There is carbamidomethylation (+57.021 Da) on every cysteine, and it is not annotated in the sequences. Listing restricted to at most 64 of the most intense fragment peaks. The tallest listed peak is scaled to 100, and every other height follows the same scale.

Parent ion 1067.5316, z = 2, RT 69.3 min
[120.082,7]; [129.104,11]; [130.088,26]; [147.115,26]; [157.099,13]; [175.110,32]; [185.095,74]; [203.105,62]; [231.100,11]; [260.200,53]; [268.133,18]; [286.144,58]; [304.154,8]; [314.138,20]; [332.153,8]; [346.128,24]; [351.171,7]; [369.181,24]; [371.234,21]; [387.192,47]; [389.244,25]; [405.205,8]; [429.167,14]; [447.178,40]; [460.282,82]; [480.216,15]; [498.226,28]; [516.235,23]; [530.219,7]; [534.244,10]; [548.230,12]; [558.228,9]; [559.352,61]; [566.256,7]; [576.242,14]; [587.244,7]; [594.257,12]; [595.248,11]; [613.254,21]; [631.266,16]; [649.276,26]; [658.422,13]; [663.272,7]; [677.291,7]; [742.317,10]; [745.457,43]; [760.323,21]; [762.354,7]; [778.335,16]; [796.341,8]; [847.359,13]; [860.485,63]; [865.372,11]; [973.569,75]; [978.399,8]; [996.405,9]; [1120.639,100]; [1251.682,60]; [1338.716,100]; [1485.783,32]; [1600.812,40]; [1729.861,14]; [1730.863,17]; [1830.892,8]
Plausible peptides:
  TTTTEDFSMFLDSVVAEIK	99%
Modified residues: none; Calculated mass: 2133.0188 Da; Mass error: +14.0 ppm; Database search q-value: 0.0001; Protein: Threonine--tRNA ligase (thrS, A0AAW9KAG6); Taxon: Carnobacterium maltaromaticum; Order taken from the database: none
Annotation: y10 (1120.64); y12 (1338.72); y4 (460.28); y9 (973.57); b2-H2O (185.10); y8 (860.49); b2 (203.11); y5 (559.35); y11 (1251.68); b3-H2O (286.14); y2 (260.20); b4-H2O (387.19); y7 (745.46); internal TTED (447.18); y14 (1600.81); y13 (1485.78); a2 (175.11); b6 (649.28); y1-NH3 (130.09); y1 (147.12); y3 (389.24); internal TED (346.13); b5-H2O (516.24); y3-H2O (371.23); y15 13C (1730.86); b6-H2O (631.27); b7-H2O (778.34); y15 (1729.86); y6 (658.42); b8-H2O (865.37); y1-H2O (129.10); internal TE (231.10); b5 (534.24); b9-H2O (996.41); y16 (1830.89); b4 (405.21); b7 (796.34); b3 (304.15); imm(F) (120.08)

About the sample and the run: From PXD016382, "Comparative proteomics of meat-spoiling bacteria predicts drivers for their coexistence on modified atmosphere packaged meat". Sample details: material: bacterial cells; medium: meat simulation medium; time: exponential growth phase. enzyme=trypsin. MS instrument: Q Exactive HF-X | fragmentation: HCD.